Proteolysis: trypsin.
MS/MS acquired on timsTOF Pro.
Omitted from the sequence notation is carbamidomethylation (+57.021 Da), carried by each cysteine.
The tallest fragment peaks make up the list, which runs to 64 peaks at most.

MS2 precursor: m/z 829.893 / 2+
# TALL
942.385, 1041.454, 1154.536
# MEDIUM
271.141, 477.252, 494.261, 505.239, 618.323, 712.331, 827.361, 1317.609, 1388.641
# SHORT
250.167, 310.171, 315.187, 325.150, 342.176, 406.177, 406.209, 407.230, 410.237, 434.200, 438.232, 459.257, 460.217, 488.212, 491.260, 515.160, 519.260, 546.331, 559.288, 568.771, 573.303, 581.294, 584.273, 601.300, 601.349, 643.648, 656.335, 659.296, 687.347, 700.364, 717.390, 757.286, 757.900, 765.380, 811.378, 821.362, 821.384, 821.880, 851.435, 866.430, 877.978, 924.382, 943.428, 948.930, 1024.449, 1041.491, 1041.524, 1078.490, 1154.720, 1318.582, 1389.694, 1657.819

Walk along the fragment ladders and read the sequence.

Charge 2+ and m/z 829.893 put the neutral mass of the precursor at 1657.771 Da.

y ions: C-terminus first, starting mass water plus a proton (19.018):
y2 310.171: +291.153 = a gap (could be K + Y, in either order)
y3 407.230: +97.059 = P
y4 494.261: +87.031 = S
y5 581.294: +87.033 = S
y6 712.331: +131.037 = M
y7 827.361: +115.030 = D
y8 942.385: +115.024 = D
y9 1041.454: +99.069 = V
y10 1154.536: +113.082 = L/I
y11 1317.609: +163.073 = Y
y12 1388.641: +71.032 = A
Gap from the last y ion to MH+: 270.14 = a gap (could be N + R, in either order)

b ions, from the N-terminus, starting at a proton (1.007):
b? 271.141: +270.134 = a gap (could be N + R, in either order)
b? 342.176: +71.035 = A
b? 505.239: +163.063 = Y
b? 618.323: +113.084 = L/I
b? 717.390: +99.067 = V
b? 1078.490: +361.100 = a gap (residues unknown)

Together the steps give [270.134 Da]AYLVDDMSSP[291.153 Da], with each open stretch written as its mass. Read L as L or I.

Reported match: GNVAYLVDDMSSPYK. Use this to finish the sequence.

270.134 = GNV (calculated 270.133)
291.153 = YK (calculated 291.158)
The peptide's calculated mass is 1657.766 Da.

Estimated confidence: 99%
Labelled peaks:
- b3, 271.141
- y2, 310.171
- b4-NH3, 325.150
- b4, 342.176
- y3, 407.230
- b5-NH3, 488.212
- y4, 494.261
- b5, 505.239
- y10-H2O++, 568.771
- y5, 581.294
- b6-NH3, 601.300
- b6, 618.323
- y11++, 659.296
- b7-NH3, 700.364
- y6, 712.331
- b7, 717.390
- parent-NH3++, 821.384
- parent-NH3++ M+1, 821.880
- y7, 827.361
- y8-H2O, 924.382
- y8, 942.385
- y9, 1041.454
- b10, 1078.490
- y10, 1154.536
- y11, 1317.609
- y12, 1388.641